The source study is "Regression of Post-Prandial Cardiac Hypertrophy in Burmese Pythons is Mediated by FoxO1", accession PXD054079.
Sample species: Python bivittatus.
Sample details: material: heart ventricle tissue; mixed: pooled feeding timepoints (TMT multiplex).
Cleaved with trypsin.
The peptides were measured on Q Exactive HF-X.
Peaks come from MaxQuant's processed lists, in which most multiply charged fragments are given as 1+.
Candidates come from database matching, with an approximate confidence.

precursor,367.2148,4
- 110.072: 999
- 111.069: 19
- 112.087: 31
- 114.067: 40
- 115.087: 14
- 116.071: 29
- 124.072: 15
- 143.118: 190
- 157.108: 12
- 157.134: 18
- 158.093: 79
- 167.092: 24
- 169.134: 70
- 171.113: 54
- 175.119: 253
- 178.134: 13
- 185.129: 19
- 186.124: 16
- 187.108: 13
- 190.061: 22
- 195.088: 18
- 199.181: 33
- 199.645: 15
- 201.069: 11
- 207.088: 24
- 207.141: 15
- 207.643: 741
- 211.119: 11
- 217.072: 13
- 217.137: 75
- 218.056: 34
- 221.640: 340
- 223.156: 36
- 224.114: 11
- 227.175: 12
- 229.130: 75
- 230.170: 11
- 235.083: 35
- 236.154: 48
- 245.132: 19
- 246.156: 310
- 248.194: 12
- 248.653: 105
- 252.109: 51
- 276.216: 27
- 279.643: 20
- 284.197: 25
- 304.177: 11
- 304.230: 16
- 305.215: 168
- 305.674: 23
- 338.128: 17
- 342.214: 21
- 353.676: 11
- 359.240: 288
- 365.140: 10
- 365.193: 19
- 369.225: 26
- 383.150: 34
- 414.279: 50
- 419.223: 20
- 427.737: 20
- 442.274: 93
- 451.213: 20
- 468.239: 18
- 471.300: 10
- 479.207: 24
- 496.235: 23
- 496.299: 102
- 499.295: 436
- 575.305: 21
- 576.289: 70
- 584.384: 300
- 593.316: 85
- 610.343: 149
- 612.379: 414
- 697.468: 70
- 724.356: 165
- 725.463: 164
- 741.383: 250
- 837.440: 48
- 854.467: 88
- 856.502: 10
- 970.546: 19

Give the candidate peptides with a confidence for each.
[TMTpro]-HGIIMNHIAR (confidence 99%)

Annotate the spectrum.
110.072: imm(H), 112.087: imm(R-NH3), 143.118: int(GI-CO), 157.108: y1-H2O+, 157.134: int(IA-CO), 158.093: y1-NH3+, 171.113: int(GI), 175.119: y1+, 185.129: int(IA), 199.181: int(II-CO), 217.137: int(IM-CO), 221.640: b1++, 224.114: int(NH-CO), 227.175: int(II), 229.130: y2-NH3+, 245.132: int(IM), 246.156: y2+, 248.653: y4++, 252.109: int(NH), 284.197: int(GII), 305.215: tag ion, 305.674: y5++, 342.214: y3-NH3+, 359.240: y3+, 365.193: int(NHI), 383.150: int(MNH), 414.279: a1+, 419.223: y7-NH3++, 427.737: y7++, 442.274: b1+, 471.300: a2+, 496.235: int(IMNH), 496.299: y4+, 499.295: b2+, 584.384: a3+, 593.316: y5-NH3+, 610.343: y5+, 612.379: b3+, 697.468: a4+, 724.356: y6-NH3+, 725.463: b4+, 741.383: y6+, 837.440: y7-NH3+, 854.467: y7+, 856.502: b5+, 970.546: b6+

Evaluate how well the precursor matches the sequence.
The error is -0.5 ppm, given a calculated m/z of 367.2150.